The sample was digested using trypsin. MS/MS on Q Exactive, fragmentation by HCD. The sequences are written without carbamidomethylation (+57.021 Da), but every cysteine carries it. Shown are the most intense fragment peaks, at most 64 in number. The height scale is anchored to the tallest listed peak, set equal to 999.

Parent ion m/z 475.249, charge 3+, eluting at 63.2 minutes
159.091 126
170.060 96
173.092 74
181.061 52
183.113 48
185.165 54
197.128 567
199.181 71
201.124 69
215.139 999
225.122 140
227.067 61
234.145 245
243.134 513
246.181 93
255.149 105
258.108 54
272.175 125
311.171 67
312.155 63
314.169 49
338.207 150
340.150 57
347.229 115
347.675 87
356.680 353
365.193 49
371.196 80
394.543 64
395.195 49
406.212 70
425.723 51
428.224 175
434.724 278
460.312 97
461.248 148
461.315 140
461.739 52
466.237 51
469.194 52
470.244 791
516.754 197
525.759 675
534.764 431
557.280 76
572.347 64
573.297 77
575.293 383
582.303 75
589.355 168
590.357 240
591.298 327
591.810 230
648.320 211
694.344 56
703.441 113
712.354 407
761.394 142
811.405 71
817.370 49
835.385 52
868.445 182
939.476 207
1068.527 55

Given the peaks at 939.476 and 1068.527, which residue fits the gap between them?
The spacing comes out at 129.051. That corresponds to glutamate (E), residue mass 129.043.

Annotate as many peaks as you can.
mz,ion
215.139,a2
225.122,b2-18
234.145,y2
243.134,b2
258.108,int. EAG
314.169,int. LEA
338.207,b3-18
347.675,y6-18^2
356.680,y6^2
365.193,int. AGVH
394.543,y11^3
406.212,y7^2
425.723,y8-18^2
428.224,y4
434.724,y8^2
470.244,y9^2
525.759,y10-18^2
534.764,y10^2
557.280,y5-18
575.293,y5
582.303,y11-18^2
591.298,y11^2
694.344,y6-18
712.354,y6
868.445,y8
939.476,y9
1068.527,y10

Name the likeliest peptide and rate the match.
1. ELLEAGVHFGHSK (prob. 0.99)